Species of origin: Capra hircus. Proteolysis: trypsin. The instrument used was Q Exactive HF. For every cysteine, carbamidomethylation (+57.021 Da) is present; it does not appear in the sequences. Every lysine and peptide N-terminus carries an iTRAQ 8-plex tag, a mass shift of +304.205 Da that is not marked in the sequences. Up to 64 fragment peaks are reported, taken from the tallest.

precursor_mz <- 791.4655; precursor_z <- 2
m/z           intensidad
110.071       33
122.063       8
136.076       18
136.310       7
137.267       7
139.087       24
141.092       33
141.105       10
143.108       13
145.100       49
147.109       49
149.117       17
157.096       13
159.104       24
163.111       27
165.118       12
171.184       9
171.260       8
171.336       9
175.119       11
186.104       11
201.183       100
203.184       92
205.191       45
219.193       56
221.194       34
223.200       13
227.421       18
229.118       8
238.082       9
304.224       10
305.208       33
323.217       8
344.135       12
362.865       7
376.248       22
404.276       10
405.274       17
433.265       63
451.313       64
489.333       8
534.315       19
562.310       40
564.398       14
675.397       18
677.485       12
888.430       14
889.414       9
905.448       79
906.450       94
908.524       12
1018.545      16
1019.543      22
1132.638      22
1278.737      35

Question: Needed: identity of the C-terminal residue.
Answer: K, that is, lysine.

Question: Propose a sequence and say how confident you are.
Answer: QELDDILK (confidence 0.95)

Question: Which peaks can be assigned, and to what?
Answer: 905.45 = b5 | 451.31 = y1 | 433.27 = b1 | 562.31 = b2 | 1132.64 = y7-NH3 | 534.32 = a2 | 675.40 = b3 | 405.27 = a1 | 1018.55 = b6 | 888.43 = b5-NH3 | 564.40 = y2 | 677.49 = y3

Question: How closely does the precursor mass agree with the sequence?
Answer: theoretical_mz=791.4690; error=-4.5 ppm.

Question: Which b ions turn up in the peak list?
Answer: b1, b2, b3, b5 and b6.